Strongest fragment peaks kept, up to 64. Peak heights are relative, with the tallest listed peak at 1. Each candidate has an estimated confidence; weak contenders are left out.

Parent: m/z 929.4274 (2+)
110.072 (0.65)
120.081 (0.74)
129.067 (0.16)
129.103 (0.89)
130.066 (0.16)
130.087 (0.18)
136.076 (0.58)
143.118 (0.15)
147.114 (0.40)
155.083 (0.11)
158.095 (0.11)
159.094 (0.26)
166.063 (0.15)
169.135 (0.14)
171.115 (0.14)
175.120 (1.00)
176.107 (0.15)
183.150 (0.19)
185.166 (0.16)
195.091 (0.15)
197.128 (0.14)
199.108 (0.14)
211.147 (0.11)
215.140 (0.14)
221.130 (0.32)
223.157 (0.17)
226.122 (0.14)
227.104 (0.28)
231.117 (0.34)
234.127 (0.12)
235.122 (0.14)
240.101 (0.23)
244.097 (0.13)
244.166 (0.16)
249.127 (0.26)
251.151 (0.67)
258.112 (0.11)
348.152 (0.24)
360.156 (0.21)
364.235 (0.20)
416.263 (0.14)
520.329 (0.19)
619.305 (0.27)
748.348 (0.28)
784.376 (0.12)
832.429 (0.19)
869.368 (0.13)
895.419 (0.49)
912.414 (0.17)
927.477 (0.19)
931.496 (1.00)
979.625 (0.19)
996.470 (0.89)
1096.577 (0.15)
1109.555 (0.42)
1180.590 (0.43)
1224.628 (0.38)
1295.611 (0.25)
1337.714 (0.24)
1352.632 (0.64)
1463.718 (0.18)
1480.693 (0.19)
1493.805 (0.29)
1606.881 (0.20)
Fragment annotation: 175.120 -> y1; 619.305 -> y5; 748.348 -> y6; 895.419 -> y7; 996.470 -> y8; 1109.555 -> y9; 1180.590 -> y10; 1295.611 -> y11; 1352.632 -> y12; 1480.693 -> y13; 249.127 -> b2; 158.095 -> y1-17; 360.156 -> b3-18; 221.130 -> a2; 120.081 -> F immonium
Peptide call: FTEQGDAITFESEIDR
Confidence: high
Competing matches: n/a
Mods: none
Formula: C80H120N20O31
Monoisotopic mass: 1856.8428 Da
Error: -1.4 ppm
Intensity explained: 35%
Bond coverage: 11 of 15
Order not shown by the fragments: F1-T2, S12-D15

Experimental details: The enzyme used for digestion was trypsin. The fragments were produced by HCD.